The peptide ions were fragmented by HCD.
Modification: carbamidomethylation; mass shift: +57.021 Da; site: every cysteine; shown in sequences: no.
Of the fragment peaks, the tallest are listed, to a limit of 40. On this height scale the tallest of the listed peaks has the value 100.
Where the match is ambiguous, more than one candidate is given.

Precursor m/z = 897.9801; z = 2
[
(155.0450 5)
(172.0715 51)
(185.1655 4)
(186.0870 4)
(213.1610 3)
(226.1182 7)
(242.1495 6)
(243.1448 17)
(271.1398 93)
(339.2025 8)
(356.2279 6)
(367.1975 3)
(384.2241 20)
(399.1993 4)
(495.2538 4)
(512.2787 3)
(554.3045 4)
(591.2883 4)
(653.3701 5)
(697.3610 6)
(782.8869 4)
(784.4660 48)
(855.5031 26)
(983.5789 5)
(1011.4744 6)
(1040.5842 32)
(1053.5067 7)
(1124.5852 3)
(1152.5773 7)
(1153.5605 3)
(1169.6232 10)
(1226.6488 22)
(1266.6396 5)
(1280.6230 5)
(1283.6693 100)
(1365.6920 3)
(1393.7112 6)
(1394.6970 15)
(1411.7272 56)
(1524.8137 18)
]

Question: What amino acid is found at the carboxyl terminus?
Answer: That is leucine or isoleucine (L/I).

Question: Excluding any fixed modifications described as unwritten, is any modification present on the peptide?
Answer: Nope.

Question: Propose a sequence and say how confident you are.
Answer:
1) GNVLQGGEGQAPTRQAVL - 0.99

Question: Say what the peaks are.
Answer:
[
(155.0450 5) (b2-NH3+)
(172.0715 51) (b2+)
(185.1655 4) (?)
(186.0870 4) (int QG)
(213.1610 3) (y2-H2O+)
(226.1182 7) (?)
(242.1495 6) (int LQ)
(243.1448 17) (a3+)
(271.1398 93) (b3+)
(339.2025 8) (?)
(356.2279 6) (a4+)
(367.1975 3) (b4-NH3+)
(384.2241 20) (b4+)
(399.1993 4) (?)
(495.2538 4) (b5-NH3+)
(512.2787 3) (b5+)
(554.3045 4) (int PTRQA)
(591.2883 4) (?)
(653.3701 5) (int PTRQAV)
(697.3610 6) (y14-H2O++)
(782.8869 4) (b16++)
(784.4660 48) (y7+)
(855.5031 26) (y8+)
(983.5789 5) (?)
(1011.4744 6) (?)
(1040.5842 32) (y10+)
(1053.5067 7) (?)
(1124.5852 3) (?)
(1152.5773 7) (?)
(1153.5605 3) (?)
(1169.6232 10) (y11+)
(1226.6488 22) (y12+)
(1266.6396 5) (y13-NH3+)
(1280.6230 5) (?)
(1283.6693 100) (y13+)
(1365.6920 3) (b14+)
(1393.7112 6) (y14-H2O+)
(1394.6970 15) (y14-NH3+)
(1411.7272 56) (y14+)
(1524.8137 18) (y15+)
]